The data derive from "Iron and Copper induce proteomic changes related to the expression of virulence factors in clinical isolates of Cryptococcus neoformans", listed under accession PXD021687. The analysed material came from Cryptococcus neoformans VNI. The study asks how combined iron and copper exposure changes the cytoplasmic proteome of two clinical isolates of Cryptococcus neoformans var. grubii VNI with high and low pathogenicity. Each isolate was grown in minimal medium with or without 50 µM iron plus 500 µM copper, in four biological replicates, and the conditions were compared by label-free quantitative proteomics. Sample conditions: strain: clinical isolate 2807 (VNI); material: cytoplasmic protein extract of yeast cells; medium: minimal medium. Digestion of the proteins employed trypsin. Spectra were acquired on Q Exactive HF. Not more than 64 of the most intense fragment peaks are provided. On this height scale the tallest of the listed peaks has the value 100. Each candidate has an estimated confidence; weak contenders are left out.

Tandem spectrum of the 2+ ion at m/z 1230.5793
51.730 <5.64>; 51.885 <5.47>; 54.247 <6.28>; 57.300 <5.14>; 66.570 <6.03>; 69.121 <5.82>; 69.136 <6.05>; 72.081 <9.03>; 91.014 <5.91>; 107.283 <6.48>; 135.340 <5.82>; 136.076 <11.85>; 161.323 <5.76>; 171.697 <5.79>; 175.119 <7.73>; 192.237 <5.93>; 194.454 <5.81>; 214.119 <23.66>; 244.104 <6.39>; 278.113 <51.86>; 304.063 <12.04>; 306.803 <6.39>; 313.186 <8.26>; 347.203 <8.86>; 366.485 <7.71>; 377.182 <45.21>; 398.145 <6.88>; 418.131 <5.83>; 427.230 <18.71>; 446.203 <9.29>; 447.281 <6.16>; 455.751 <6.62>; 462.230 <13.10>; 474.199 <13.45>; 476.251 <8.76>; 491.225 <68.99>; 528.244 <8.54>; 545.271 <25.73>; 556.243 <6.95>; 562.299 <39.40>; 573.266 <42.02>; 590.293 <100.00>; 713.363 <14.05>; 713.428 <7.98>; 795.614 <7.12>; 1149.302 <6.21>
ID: YNVNVPFILMNSFNTDEDTAR 0.90
Modifications: none
Calculated monoisotopic mass: 2459.1427 Da
Matched intensity: 68%
Cleavages seen: 7 of 20
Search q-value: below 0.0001
Taxon: Cryptococcus neoformans
Neutral mass: 2459.144 Da
Order taken from the database: Y1-N2, P6-E17, T19-A20
Identified fragments:
51.730 <5.64> unassigned; 51.885 <5.47> unassigned; 54.247 <6.28> unassigned; 57.300 <5.14> unassigned; 66.570 <6.03> unassigned; 69.121 <5.82> unassigned; 69.136 <6.05> unassigned; 72.081 <9.03> imm. V; 91.014 <5.91> unassigned; 107.283 <6.48> unassigned; 135.340 <5.82> unassigned; 136.076 <11.85> imm. Y; 161.323 <5.76> unassigned; 171.697 <5.79> unassigned; 175.119 <7.73> y1; 192.237 <5.93> unassigned; 194.454 <5.81> unassigned; 214.119 <23.66> NV internal; 244.104 <6.39> unassigned; 278.113 <51.86> b2; 304.063 <12.04> unassigned; 306.803 <6.39> unassigned; 313.186 <8.26> VNV internal; 347.203 <8.86> y3; 366.485 <7.71> unassigned; 377.182 <45.21> b3; 398.145 <6.88> unassigned; 418.131 <5.83> unassigned; 427.230 <18.71> NVNV internal; 446.203 <9.29> LMNS internal; 447.281 <6.16> unassigned; 455.751 <6.62> unassigned; 462.230 <13.10> y4; 474.199 <13.45> b4-NH3; 476.251 <8.76> unassigned; 491.225 <68.99> b4; 528.244 <8.54> unassigned; 545.271 <25.73> unassigned; 556.243 <6.95> unassigned; 562.299 <39.40> a5; 573.266 <42.02> b5-NH3; 590.293 <100.00> b5; 713.363 <14.05> unassigned; 713.428 <7.98> unassigned; 795.614 <7.12> unassigned; 1149.302 <6.21> unassigned